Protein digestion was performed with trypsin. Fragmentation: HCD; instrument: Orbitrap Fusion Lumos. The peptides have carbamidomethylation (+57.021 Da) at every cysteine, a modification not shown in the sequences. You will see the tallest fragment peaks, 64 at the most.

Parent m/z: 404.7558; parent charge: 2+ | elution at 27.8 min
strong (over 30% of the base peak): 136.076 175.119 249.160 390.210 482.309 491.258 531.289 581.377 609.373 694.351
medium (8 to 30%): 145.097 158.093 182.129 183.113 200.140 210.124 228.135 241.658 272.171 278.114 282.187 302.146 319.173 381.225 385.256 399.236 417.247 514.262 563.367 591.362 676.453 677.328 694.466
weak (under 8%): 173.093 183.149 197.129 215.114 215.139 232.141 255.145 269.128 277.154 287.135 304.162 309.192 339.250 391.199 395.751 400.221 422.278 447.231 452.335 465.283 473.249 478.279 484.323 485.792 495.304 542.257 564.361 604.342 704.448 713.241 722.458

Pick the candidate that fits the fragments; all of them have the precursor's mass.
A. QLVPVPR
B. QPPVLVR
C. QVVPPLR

The answer is C, QVVPPLR. The b and y ions that match come to 2 for A, 1 for B and 6 for C.

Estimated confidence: fairly confident, 95%
What each peak is: {"158.09": "y1-NH3+", "175.12": "y1+", "200.14": "a2+", "210.12": "b2-H2O+", "228.14": "b2+", "241.66": "y4++", "309.19": "b3-H2O+", "385.26": "y3+", "395.75": "precursor-H2O++", "465.28": "y4-NH3+", "482.31": "y4+", "581.38": "y5+"}
Likely interfering peptide: EIRPIITASGR (3+), giving y2+ 232.14, y3+ 319.17, y4+ 390.21, b3+ 399.24, y5+ 491.26, y6+ 604.34, b5+ 609.37, b6+ 722.46